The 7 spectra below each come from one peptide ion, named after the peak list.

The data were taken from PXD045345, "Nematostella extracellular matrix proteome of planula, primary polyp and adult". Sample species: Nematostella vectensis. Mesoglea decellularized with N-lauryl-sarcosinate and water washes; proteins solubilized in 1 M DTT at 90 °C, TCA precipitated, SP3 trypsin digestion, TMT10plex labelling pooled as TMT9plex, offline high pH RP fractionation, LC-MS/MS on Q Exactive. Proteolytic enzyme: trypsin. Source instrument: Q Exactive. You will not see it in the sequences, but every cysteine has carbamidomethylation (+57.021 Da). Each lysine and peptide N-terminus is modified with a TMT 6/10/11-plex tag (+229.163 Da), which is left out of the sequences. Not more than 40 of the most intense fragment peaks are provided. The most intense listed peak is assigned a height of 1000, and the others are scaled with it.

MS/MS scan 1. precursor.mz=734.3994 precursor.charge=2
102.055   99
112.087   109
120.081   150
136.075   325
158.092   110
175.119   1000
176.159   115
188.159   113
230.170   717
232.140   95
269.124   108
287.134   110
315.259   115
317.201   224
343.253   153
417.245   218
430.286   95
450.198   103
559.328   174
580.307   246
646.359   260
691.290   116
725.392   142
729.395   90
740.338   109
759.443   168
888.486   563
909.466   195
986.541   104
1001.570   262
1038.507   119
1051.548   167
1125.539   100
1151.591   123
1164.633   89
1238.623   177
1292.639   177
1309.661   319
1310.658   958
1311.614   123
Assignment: SLESIELYER
Match probability: 0.99
Ions assigned:
m/z 102.055: imm(E)
m/z 112.087: imm(R-17)
m/z 136.075: imm(Y)
m/z 158.092: y1-17
m/z 175.119: y1
m/z 230.170: tag ion
m/z 287.134: y2-17
m/z 317.201: b1
m/z 430.286: b2
m/z 450.198: y3-17
m/z 559.328: b3
m/z 580.307: y4
m/z 646.359: b4
m/z 725.392: prec-18^2
m/z 759.443: b5
m/z 888.486: b6
m/z 909.466: y7
m/z 1001.570: b7
m/z 1038.507: y8
m/z 1151.591: y9
m/z 1164.633: b8

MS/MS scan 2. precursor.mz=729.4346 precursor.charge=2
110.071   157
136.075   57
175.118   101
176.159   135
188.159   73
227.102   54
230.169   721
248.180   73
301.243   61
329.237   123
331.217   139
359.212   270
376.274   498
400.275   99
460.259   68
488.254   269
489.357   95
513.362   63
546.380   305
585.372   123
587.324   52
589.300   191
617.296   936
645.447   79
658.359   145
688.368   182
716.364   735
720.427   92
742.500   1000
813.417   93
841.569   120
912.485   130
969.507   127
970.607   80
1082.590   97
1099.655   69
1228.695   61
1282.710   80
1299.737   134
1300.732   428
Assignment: EEEVPVGIK
Match probability: 0.99
Ions assigned:
m/z 230.169: tag ion
m/z 331.217: a1
m/z 359.212: b1
m/z 376.274: y1
m/z 460.259: a2
m/z 488.254: b2
m/z 489.357: y2
m/z 546.380: y3
m/z 589.300: a3
m/z 617.296: b3
m/z 645.447: y4
m/z 688.368: a4
m/z 716.364: b4
m/z 720.427: prec-18^2
m/z 742.500: y5
m/z 813.417: b5
m/z 841.569: y6
m/z 912.485: b6
m/z 969.507: b7
m/z 970.607: y7
m/z 1082.590: b8
m/z 1099.655: y8

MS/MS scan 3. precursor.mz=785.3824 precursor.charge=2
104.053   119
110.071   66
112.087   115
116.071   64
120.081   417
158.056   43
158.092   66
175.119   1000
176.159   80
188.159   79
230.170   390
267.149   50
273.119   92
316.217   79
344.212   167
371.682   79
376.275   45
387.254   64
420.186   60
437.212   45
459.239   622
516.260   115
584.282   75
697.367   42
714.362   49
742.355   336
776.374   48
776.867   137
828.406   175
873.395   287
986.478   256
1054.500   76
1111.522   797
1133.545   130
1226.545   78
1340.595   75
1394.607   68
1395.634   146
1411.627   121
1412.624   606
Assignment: NDGPEMLFFDR
Match probability: 0.99
Ions assigned:
m/z 104.053: imm(M)
m/z 112.087: imm(R-17)
m/z 120.081: imm(F)
m/z 158.092: y1-17
m/z 175.119: y1
m/z 230.170: tag ion
m/z 273.119: y2-17
m/z 316.217: a1
m/z 344.212: b1
m/z 420.186: y3-17
m/z 437.212: y3
m/z 459.239: b2
m/z 516.260: b3
m/z 584.282: y4
m/z 697.367: y5
m/z 714.362: a5
m/z 742.355: b5
m/z 776.374: prec-18^2
m/z 776.867: prec-17^2
m/z 828.406: y6
m/z 873.395: b6
m/z 986.478: b7
m/z 1054.500: y8
m/z 1111.522: y9
m/z 1133.545: b8
m/z 1226.545: y10
m/z 1395.634: b10

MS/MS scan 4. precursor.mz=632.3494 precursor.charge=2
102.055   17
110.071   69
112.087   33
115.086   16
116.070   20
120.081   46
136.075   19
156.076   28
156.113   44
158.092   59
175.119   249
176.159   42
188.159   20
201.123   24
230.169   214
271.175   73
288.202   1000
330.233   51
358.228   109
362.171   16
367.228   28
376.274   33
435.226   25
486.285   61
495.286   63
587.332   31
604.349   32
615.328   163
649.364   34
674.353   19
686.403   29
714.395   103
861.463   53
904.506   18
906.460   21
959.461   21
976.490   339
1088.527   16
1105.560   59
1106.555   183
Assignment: QQEVFDLR
Match probability: 0.99
Ions assigned:
m/z 102.055: imm(E)
m/z 112.087: imm(R-17)
m/z 120.081: imm(F)
m/z 158.092: y1-17
m/z 175.119: y1
m/z 230.169: tag ion
m/z 271.175: y2-17
m/z 288.202: y2
m/z 330.233: a1
m/z 358.228: b1
m/z 362.171: internal-VFD
m/z 486.285: b2
m/z 587.332: a3
m/z 615.328: b3
m/z 649.364: y5
m/z 686.403: a4
m/z 714.395: b4
m/z 861.463: b5
m/z 906.460: y7
m/z 959.461: b6-17
m/z 976.490: b6

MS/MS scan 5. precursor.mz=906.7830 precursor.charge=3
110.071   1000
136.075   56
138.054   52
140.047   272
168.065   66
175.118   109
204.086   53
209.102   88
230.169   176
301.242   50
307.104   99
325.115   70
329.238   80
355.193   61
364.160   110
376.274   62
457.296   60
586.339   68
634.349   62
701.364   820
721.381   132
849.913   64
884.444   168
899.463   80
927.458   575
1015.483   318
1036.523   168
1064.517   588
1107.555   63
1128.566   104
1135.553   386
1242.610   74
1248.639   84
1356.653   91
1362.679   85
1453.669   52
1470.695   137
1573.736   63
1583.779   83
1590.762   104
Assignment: VQEDPEHALNNNIMYSGLTTSR
Match probability: 0.99
Ions assigned:
m/z 110.071: imm(H)
m/z 136.075: imm(Y)
m/z 175.118: y1
m/z 209.102: internal-HA
m/z 230.169: tag ion
m/z 301.242: a1
m/z 329.238: b1
m/z 364.160: internal-PEH
m/z 457.296: b2
m/z 586.339: b3
m/z 634.349: y6
m/z 701.364: b4
m/z 721.381: y7
m/z 884.444: y8
m/z 899.463: a6
m/z 927.458: b6
m/z 1015.483: y9
m/z 1036.523: a7
m/z 1064.517: b7
m/z 1107.555: a8
m/z 1128.566: y10
m/z 1135.553: b8
m/z 1242.610: y11
m/z 1248.639: b9
m/z 1356.653: y12
m/z 1362.679: b10
m/z 1453.669: y13-17
m/z 1470.695: y13
m/z 1573.736: b12-17
m/z 1583.779: y14
m/z 1590.762: b12

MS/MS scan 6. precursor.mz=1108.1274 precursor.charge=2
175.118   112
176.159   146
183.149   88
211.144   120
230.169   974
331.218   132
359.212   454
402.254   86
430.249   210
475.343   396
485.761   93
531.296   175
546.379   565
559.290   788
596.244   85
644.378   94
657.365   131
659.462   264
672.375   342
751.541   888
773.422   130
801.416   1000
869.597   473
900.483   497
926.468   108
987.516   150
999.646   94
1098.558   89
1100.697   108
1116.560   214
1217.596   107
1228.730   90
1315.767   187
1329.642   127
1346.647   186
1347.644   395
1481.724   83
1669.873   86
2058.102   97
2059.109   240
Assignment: EAELEVSETEPILAVK
Match probability: 0.99
Ions assigned:
m/z 183.149: internal-PI-28
m/z 211.144: internal-PI
m/z 230.169: tag ion
m/z 331.218: a1
m/z 359.212: b1
m/z 402.254: a2
m/z 430.249: b2
m/z 475.343: y2
m/z 531.296: a3
m/z 546.379: y3
m/z 559.290: b3
m/z 644.378: a4
m/z 659.462: y4
m/z 672.375: b4
m/z 773.422: a5
m/z 801.416: b5
m/z 869.597: y6
m/z 900.483: b6
m/z 987.516: b7
m/z 1116.560: b8
m/z 1217.596: b9
m/z 1228.730: y9
m/z 1315.767: y10
m/z 1346.647: b10
m/z 1669.873: b13

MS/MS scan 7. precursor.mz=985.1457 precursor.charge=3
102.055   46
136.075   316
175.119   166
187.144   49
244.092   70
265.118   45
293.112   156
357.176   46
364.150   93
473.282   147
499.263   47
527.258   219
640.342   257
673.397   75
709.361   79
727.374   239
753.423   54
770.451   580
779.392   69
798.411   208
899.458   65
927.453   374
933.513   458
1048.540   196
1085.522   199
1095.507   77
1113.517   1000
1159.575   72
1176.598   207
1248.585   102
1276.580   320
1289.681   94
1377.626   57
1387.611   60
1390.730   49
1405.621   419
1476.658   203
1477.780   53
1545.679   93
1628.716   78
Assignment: CHLSAEGEYEASTLQDYPSLGQLR
Match probability: 0.99
Ions assigned:
m/z 102.055: imm(E)
m/z 136.075: imm(Y)
m/z 175.119: y1
m/z 244.092: internal-QD
m/z 265.118: internal-EY-28
m/z 293.112: internal-EY
m/z 357.176: internal-LQD
m/z 364.150: internal-YEA
m/z 473.282: y4
m/z 499.263: a2
m/z 527.258: b2
m/z 640.342: b3
m/z 673.397: y6
m/z 709.361: b4-18
m/z 727.374: b4
m/z 753.423: y7-17
m/z 770.451: y7
m/z 798.411: b5
m/z 899.458: a6
m/z 927.453: b6
m/z 933.513: y8
m/z 1048.540: y9
m/z 1085.522: a8
m/z 1095.507: b8-18
m/z 1113.517: b8
m/z 1159.575: y10-17
m/z 1176.598: y10
m/z 1248.585: a9
m/z 1276.580: b9
m/z 1289.681: y11
m/z 1377.626: a10
m/z 1387.611: b10-18
m/z 1390.730: y12
m/z 1405.621: b10
m/z 1476.658: b11
m/z 1545.679: b12-18